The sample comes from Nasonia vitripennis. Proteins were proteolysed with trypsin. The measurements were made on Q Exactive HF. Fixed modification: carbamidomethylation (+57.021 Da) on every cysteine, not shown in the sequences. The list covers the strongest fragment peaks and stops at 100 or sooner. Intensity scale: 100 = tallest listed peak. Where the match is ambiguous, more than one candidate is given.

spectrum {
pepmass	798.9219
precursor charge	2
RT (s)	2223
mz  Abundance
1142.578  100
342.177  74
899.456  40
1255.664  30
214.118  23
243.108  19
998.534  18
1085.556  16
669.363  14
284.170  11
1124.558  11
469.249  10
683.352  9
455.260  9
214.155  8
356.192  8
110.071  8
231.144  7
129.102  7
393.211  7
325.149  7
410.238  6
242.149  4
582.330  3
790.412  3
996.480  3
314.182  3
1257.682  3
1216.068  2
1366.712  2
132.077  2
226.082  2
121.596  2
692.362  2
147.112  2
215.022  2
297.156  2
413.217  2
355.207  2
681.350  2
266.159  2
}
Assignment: VNQIGSVTESINAHK - 99%
Monoisotopic mass: 1595.8267 Da
Mass error: +1.6 ppm
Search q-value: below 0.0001
Neutral mass: 1595.829 Da
Order not fixed by the main ion series: V1-N2, T8-E9
Peak identities: 110.07 = Imm-H; 129.10 = y1-H2O; 147.11 = y1; 214.12 = b2; 214.16 = QI-CO internal; 242.15 = QI internal; 243.11 = NQ internal; 266.16 = y2-H2O; 284.17 = y2; 314.18 = a3; 325.15 = b3-NH3; 342.18 = b3; 355.21 = y3; 356.19 = NQI internal; 455.26 = b4; 469.25 = y4; 582.33 = y5; 669.36 = y6; 681.35 = b7-NH3; 683.35 = y13-H2O 2+; 692.36 = y13 2+; 790.41 = prec-NH3 2+; 899.46 = y8; 998.53 = y9; 1085.56 = y10; 1124.56 = y11-H2O; 1142.58 = y11; 1255.66 = y12